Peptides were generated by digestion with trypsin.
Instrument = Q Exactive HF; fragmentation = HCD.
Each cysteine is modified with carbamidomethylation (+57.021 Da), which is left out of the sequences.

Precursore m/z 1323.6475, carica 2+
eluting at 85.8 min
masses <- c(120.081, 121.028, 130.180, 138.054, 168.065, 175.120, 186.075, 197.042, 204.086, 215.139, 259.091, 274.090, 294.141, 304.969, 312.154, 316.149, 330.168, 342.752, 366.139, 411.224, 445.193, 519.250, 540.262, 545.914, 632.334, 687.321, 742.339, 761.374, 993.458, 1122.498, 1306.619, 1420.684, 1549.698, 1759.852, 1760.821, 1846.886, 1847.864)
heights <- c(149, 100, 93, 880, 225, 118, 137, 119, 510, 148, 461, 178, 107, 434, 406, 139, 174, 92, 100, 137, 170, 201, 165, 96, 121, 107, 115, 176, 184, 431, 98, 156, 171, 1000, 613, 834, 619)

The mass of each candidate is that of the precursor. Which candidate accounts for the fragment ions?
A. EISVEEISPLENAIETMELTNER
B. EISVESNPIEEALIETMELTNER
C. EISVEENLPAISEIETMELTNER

A, sequence EISVEEISPLENAIETMELTNER. Looking at matched b and y ions, we get 13 for A, 7 for B and 8 for C.

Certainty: probable, 90%
Interpreted peaks: y1 = 175.120, a2 = 215.139, int(EE) = 259.091, b3-H2O = 312.154, int(SVE) = 316.149, b3 = 330.168, b4-H2O = 411.224, int(SVEE) = 445.193, y4 = 519.250, b5-H2O = 540.262, y5 = 632.334, b6 = 687.321, y6 = 761.374, y8 = 993.458, y9 = 1122.498, y11 = 1306.619, y12 = 1420.684, y13 = 1549.698, y15 = 1759.852, y16 = 1846.886